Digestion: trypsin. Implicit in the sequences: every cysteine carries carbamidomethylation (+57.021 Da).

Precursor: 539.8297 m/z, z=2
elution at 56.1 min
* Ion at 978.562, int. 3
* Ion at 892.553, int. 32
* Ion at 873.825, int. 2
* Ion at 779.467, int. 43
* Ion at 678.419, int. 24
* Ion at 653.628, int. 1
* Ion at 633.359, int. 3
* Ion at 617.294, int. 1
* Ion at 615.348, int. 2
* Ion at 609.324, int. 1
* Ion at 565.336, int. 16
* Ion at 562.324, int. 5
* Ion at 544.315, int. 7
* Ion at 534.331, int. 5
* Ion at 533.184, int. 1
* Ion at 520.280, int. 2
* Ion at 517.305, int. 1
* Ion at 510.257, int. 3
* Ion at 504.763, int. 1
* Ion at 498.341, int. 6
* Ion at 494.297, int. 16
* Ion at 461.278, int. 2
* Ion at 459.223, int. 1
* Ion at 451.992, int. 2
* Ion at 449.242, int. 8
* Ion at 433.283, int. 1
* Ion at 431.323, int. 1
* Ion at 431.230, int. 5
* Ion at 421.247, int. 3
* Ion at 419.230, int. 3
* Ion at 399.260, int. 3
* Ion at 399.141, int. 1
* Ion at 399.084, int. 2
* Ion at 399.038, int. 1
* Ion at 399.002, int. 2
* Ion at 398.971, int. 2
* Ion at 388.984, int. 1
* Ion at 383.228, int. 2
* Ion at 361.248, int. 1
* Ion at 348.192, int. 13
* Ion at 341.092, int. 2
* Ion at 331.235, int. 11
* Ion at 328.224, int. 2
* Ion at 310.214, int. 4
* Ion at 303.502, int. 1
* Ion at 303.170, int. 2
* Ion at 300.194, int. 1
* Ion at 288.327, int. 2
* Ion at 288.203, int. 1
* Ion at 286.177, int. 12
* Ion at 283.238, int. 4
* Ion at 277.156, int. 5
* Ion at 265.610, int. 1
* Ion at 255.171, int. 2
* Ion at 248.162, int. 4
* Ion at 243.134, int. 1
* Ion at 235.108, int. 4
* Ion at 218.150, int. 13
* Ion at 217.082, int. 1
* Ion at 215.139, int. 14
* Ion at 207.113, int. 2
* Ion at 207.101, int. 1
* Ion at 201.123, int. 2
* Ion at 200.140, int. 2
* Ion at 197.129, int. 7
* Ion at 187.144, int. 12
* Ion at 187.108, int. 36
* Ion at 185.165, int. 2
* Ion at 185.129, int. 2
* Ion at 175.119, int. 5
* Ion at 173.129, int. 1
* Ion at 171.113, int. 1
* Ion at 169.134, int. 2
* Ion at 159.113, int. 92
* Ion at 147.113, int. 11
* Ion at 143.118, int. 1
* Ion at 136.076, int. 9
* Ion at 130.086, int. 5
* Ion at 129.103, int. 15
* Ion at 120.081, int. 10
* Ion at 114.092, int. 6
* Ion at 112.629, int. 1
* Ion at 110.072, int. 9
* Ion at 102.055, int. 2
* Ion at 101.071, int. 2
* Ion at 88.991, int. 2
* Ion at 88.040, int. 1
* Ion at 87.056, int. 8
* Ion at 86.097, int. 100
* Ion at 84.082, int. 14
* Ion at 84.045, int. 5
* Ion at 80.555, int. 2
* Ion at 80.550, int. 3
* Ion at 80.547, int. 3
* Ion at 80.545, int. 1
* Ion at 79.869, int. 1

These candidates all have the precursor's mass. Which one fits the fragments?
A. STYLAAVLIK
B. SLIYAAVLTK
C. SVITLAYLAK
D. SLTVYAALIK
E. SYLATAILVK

Best fit: C

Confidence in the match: 99%
Fragment annotation: 147.113 [y1]; 218.150 [y2]; 331.235 [y3]; 494.297 [y4]; 565.336 [y5]; 678.419 [y6]; 779.467 [y7]; 892.553 [y8]; 187.108 [b2]; 300.194 [b3]; 129.103 [y1-H2O]; 130.086 [y1-NH3]; 200.140 [y2-H2O]; 201.123 [y2-NH3]; 383.228 [b4-H2O]; 159.113 [a2]; 185.129 [int LA]; 187.144 [int IT-CO]; 197.129 [int IT-H2O]; 207.113 [int AY-CO]; 215.139 [int IT]; 235.108 [int AY]; 277.156 [int YL]; 286.177 [int TLA]; 310.214 [int ITL-H2O]; 328.224 [int ITL]; 348.192 [int LAY]; 399.260 [int ITLA]; 419.230 [int AYLA]; 449.242 [int TLAY]; 461.278 [int LAYL]; 84.082 [immonium K-NH3]; 86.097 [immonium L/I]; 136.076 [immonium Y]